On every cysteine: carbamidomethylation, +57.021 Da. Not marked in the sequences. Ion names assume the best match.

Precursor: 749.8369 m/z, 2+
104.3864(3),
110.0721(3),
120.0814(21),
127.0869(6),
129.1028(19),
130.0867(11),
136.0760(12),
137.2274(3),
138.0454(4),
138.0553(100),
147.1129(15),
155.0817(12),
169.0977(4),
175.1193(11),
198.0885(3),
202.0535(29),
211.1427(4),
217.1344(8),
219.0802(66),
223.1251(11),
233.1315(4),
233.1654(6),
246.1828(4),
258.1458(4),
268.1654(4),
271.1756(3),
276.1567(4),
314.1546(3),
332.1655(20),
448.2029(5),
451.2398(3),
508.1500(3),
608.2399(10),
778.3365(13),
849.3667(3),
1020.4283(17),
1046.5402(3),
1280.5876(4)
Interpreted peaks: 147.1129 is y1, 276.1567 is y2, 448.2029 is y4, 608.2399 is y5, 778.3365 is y7, 849.3667 is y8, 1020.4283 is y10, 1280.5876 is y12, 219.0802 is b2, 332.1655 is b3, 129.1028 is y1-H2O, 130.0867 is y1-NH3, 258.1458 is y2-H2O, 155.0817 is b2-CH4SO, 268.1654 is b3-CH4SO, 314.1546 is b3-H2O, 120.0814 is imm(F)
Hits: {"AM(ox)LFGNAGLCGDEK": "99%"}
Mods: oxidation on M2 | Formula: C62H99N17O22S2 | Theoretical neutral mass: 1497.6592 Da | Share of listed intensity explained: 50% | Backbone bonds with an ion: 9 of 13 | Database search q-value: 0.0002 | Protein: Aminopeptidase (SMACR_00380, A0A8S8ZP02) | Residues: 762-775 | Protein's organism: Sordaria macrospora | Neutral mass: 1497.659 Da

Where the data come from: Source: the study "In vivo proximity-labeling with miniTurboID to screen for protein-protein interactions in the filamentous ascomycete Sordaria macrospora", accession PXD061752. Sample: Sordaria macrospora. Sample conditions: material: mycelium, biotin affinity-enriched proteins; medium: Biomalt maize medium. Digestion protease: trypsin. Recorded on Q Exactive HF. The peak lists were processed by MaxQuant, which moves fragments of known charge to their 1+ m/z.